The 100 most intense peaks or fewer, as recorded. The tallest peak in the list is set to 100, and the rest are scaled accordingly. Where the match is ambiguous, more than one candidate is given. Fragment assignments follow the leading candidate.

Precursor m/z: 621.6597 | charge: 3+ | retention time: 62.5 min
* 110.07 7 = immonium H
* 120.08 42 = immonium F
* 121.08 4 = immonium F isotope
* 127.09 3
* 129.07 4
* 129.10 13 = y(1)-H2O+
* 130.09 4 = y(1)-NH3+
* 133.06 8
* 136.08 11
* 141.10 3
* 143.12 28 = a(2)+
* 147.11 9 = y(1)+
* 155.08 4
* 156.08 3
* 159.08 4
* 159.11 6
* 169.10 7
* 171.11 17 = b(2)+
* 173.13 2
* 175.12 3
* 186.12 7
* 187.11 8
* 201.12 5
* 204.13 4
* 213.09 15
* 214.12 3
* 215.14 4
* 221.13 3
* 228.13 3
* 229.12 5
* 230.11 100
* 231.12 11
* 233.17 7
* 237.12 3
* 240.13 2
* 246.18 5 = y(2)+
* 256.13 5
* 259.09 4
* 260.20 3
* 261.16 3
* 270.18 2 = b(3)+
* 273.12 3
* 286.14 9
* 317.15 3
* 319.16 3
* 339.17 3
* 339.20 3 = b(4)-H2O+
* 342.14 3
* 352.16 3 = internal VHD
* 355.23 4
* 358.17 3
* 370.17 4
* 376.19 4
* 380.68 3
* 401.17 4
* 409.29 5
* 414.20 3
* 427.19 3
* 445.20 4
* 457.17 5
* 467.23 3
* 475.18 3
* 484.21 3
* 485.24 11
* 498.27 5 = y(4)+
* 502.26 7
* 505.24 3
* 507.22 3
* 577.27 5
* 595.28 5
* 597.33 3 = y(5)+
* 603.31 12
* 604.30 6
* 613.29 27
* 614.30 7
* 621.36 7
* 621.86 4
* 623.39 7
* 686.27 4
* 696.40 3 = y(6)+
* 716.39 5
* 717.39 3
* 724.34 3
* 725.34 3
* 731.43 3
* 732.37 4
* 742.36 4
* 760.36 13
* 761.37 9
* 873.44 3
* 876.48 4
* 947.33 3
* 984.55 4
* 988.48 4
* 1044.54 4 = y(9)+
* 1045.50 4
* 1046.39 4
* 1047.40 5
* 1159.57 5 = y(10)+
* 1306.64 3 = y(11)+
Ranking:
  AVVSVTFDNSFVVHDVK [0.99]
PTMs: none | Elemental formula: C85H131N21O26 | Calculated monoisotopic mass: 1861.9574 Da | Precursor mass error: -0.1 ppm | Explained intensity: 24% | Stretches of unproven order: A1-V2, S4-T6, N9-F11, H14-D15

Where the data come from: Enzymatic digestion was performed using trypsin. The fragmentation method was HCD, and the measurements were made on Orbitrap Exploris 480.